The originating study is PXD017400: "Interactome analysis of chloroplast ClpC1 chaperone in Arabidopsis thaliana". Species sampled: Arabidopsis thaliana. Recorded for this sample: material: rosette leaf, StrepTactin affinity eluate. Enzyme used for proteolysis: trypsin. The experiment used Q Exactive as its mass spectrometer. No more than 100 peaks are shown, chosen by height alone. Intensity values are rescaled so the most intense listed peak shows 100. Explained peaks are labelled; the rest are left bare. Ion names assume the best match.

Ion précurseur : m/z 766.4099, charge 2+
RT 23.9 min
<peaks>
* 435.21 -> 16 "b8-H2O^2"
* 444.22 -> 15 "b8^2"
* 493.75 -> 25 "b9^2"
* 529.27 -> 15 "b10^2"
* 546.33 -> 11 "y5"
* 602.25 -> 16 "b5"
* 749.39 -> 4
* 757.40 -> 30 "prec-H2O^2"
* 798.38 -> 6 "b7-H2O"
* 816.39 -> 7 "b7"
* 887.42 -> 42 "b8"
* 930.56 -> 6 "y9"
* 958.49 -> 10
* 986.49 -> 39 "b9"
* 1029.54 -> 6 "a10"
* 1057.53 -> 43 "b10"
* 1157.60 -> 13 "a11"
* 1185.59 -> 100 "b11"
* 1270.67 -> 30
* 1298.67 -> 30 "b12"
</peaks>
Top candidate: NRTDDLTAVAQISK, 0.99
PTMs: none
Theoretical neutral mass: 1530.8002 Da
Share of listed intensity explained: 91%
Bonds covered: 7 of 13
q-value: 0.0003
Residues whose order the peaks leave open: N1-D5, L6-T7, S13-K14